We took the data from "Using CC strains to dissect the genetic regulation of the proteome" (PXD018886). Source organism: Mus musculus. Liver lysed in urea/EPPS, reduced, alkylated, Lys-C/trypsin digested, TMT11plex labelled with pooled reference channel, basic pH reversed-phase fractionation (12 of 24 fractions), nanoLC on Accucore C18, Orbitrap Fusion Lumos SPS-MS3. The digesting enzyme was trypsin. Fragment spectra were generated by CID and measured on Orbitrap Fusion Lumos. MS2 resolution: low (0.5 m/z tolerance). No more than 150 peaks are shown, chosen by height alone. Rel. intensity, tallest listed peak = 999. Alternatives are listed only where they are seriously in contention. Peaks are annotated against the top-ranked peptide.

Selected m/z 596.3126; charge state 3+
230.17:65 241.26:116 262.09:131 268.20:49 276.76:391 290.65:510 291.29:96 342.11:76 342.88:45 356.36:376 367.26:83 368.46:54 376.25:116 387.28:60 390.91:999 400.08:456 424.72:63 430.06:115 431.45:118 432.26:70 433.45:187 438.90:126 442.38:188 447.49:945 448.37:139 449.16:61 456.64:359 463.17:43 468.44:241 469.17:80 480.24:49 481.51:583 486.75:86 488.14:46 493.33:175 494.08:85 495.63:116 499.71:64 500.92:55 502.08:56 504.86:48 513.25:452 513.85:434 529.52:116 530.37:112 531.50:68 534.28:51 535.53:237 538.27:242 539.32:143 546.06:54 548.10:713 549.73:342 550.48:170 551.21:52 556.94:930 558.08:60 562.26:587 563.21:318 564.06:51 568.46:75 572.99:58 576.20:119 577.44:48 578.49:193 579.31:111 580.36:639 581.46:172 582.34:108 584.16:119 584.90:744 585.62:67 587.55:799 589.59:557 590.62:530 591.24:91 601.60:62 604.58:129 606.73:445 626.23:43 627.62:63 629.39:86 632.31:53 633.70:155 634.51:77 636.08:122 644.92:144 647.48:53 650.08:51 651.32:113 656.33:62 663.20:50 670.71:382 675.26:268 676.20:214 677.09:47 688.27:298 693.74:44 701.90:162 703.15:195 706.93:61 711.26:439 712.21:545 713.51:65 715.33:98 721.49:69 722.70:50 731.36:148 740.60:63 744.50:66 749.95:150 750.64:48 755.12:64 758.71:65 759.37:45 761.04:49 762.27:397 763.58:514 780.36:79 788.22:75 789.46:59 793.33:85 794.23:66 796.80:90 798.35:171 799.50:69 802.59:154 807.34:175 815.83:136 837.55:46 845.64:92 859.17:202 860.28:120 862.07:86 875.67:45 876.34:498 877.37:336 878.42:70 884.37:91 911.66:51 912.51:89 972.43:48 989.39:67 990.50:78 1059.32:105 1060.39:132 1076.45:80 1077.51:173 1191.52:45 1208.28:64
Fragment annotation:
241.26: b2++
262.09: y2
290.65: b3++
356.36: b4++
367.26: b1
438.90: y7++
456.64: b6++
463.17: b2-H2O
513.25: b7++
556.94: b8++
562.26: y4
580.36: b3
581.46: b3 13C
604.58: y10++ or b9-H2O++
670.71: b10++
675.26: y5
711.26: b4 or y12++
762.27: y6
763.58: b11++
780.36: b5-H2O
798.35: b5
799.50: b5 13C
876.34: y7
877.37: y7 13C
989.39: y8
1076.45: y9
Candidate sequences:
1) [TMT6plex]-HNVMSLNSINWSR, firm, 99%
Modified residues: a TMT 6/10/11-plex tag on the N-terminus
Formula: C74[13C]4H124N23[15N]O22S
Calculated monoisotopic mass: 1785.9147 Da
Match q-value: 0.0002